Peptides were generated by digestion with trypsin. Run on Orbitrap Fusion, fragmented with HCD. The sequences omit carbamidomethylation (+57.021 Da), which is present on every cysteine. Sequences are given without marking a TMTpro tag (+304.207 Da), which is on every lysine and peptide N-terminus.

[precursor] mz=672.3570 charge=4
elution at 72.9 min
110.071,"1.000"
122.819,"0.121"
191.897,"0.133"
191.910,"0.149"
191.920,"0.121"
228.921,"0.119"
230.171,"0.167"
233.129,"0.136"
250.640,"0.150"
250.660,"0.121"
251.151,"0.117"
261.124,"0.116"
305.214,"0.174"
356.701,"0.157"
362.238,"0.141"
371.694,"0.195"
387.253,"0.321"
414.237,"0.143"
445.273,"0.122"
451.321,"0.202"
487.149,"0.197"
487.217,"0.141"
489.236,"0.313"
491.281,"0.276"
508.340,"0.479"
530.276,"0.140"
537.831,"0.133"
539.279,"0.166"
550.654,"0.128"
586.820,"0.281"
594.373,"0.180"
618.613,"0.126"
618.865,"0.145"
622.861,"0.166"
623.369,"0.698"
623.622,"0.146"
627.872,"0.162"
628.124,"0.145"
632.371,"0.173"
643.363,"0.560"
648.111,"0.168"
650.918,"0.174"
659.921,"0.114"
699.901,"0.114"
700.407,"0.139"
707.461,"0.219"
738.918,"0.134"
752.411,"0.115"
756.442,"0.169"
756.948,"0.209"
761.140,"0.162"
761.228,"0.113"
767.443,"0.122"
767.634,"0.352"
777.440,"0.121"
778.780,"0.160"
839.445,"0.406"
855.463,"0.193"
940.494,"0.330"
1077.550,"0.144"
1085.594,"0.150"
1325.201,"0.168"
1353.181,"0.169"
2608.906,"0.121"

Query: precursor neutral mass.
Mass (neutral) 2685.399 Da, computed as (m/z − 1.00728) × 4.

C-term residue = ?
Residue: lysine (K).

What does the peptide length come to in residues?
15 residues long.

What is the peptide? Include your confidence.
GT(+79.97)QKS(+79.97)IIIHTSEDGK
Reliability: 0.99
Alternatives: none close

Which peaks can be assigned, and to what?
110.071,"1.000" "imm(H)"
122.819,"0.121" "n/a"
191.897,"0.133" "n/a"
191.910,"0.149" "n/a"
191.920,"0.121" "n/a"
228.921,"0.119" "n/a"
230.171,"0.167" "n/a"
233.129,"0.136" "n/a"
250.640,"0.150" "n/a"
250.660,"0.121" "n/a"
251.151,"0.117" "IH internal"
261.124,"0.116" "n/a"
305.214,"0.174" "cleaved tag"
356.701,"0.157" "n/a"
362.238,"0.141" "b1"
371.694,"0.195" "n/a"
387.253,"0.321" "n/a"
414.237,"0.143" "n/a"
445.273,"0.122" "b2-H3PO4"
451.321,"0.202" "y1"
487.149,"0.197" "n/a"
487.217,"0.141" "n/a"
489.236,"0.313" "n/a"
491.281,"0.276" "n/a"
508.340,"0.479" "y2"
530.276,"0.140" "y7-H2O++"
537.831,"0.133" "n/a"
539.279,"0.166" "y7++"
550.654,"0.128" "n/a"
586.820,"0.281" "b5-H3PO4++"
594.373,"0.180" "n/a"
618.613,"0.126" "n/a"
618.865,"0.145" "n/a"
622.861,"0.166" "n/a"
623.369,"0.698" "y3"
623.622,"0.146" "n/a"
627.872,"0.162" "n/a"
628.124,"0.145" "n/a"
632.371,"0.173" "n/a"
643.363,"0.560" "b6-H3PO4++"
648.111,"0.168" "n/a"
650.918,"0.174" "n/a"
659.921,"0.114" "n/a"
699.901,"0.114" "b7-H3PO4++"
700.407,"0.139" "b7-H3PO4++ isotope"
707.461,"0.219" "n/a"
738.918,"0.134" "n/a"
752.411,"0.115" "y4"
756.442,"0.169" "b8-H3PO4++"
756.948,"0.209" "b8-H3PO4++ isotope"
761.140,"0.162" "n/a"
761.228,"0.113" "n/a"
767.443,"0.122" "n/a"
767.634,"0.352" "n/a"
777.440,"0.121" "n/a"
778.780,"0.160" "n/a"
839.445,"0.406" "y5"
855.463,"0.193" "n/a"
940.494,"0.330" "y6"
1077.550,"0.144" "y7"
1085.594,"0.150" "b4-H2O"
1325.201,"0.168" "n/a"
1353.181,"0.169" "n/a"
2608.906,"0.121" "n/a"